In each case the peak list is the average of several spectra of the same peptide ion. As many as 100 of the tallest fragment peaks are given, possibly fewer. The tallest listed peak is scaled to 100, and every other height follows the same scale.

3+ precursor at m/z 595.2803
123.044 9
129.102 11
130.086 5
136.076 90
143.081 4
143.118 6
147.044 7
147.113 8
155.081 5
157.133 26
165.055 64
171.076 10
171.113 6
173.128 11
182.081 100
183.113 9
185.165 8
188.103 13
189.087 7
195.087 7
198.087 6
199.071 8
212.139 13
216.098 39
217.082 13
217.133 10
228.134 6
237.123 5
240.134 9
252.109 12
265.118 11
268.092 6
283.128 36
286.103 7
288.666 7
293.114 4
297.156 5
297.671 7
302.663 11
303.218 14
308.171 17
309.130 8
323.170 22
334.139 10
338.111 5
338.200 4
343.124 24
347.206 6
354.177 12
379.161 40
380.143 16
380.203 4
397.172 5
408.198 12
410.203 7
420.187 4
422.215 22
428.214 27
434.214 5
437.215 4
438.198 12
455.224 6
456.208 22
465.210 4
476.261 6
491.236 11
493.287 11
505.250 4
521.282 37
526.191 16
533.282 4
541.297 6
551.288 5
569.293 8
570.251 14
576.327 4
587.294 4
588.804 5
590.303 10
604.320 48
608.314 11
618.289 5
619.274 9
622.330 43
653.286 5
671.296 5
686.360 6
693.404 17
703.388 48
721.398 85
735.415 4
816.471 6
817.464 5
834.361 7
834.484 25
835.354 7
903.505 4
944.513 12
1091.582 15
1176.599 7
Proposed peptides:
#1 LGHNVTVIS[+79.9663]ESGINTY: possible
#2 LGHNVTVISES[+79.9663]GINTY: possible
These differ only in where the modification sits.
Protein: Tryptophan biosynthesis protein TrpCF (trpC, P00909)
Location: 206-221
Species: Escherichia coli
Explained peaks for the leading candidate: 136.076 (imm Y), 143.118 (a2), 171.113 (b2), 182.081 (y1), 188.103 (internal-NT-28), 189.087 (internal-ES-28), 195.087 (internal-GH), 198.087 (internal-NT-18), 199.071 (internal-ES-18), 216.098 (internal-NT), 217.082 (internal-ES), 228.134 (internal-IN), 252.109 (internal-HN), 265.118 (y2-18), 283.128 (y2), 302.663 (b6-18^2), 308.171 (b3), 309.130 (internal-GHN), 379.161 (y3-18), 380.143 (y3-17), 397.172 (y3), 408.198 (internal-GHNV), 422.215 (b4), 493.287 (a5), 521.282 (b5), 588.804 (b12-98^2), 604.320 (b6-18), 622.330 (b6), 693.404 (a7), 703.388 (b7-18), 721.398 (b7), 816.471 (b8-18), 817.464 (b8-17), 834.484 (b8), 903.505 (b9-98), 1176.599 (b12-98)

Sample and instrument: Sample species: Escherichia coli. Fragmentation was done with HCD.